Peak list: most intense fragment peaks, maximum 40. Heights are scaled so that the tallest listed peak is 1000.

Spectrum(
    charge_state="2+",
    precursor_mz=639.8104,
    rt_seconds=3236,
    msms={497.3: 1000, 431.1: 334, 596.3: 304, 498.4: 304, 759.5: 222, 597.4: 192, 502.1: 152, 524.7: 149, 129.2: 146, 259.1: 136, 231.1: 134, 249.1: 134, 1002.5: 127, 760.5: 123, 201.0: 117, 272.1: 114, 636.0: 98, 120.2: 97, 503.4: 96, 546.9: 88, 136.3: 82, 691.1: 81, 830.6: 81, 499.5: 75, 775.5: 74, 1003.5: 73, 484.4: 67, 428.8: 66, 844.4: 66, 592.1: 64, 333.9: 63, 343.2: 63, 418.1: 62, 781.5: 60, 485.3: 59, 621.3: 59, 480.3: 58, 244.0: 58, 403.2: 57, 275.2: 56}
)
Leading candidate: EFGDAYVPGAPR
Confidence in the match: very strong, 99%
Monoisotopic mass: 1277.6041 Da
Mass error: +1.7 ppm
Explained intensity: 62%
Species: Methylorubrum extorquens
Observed mass: 1277.606 Da
Labelled peaks: y2 at 272.1, y3 at 343.2, y5 at 497.3, y6 at 596.3, y7 at 759.5, y8 at 830.6, y10 at 1002.5, y5-NH3 at 480.3, b2-H2O at 259.1, b4-H2O at 431.1, a2 at 249.1, y10^2 or b5-H2O at 502.1, imm(F) at 120.2, y5 iso1 at 498.4, y7 iso1 at 760.5, y10 iso1 at 1003.5

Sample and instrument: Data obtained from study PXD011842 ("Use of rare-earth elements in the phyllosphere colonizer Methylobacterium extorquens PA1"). The sample was sourced from Methylorubrum extorquens PA1. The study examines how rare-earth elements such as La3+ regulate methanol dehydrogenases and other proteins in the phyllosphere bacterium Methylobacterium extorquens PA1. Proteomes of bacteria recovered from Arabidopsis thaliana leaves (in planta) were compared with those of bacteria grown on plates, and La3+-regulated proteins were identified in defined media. Recorded for this sample: strain: PA1; material: bacterial cells. The proteins underwent trypsin digestion. Acquisition details: instrument Orbitrap Fusion, fragmentation HCD. Low-resolution MS/MS; allow 0.5 m/z on fragment masses.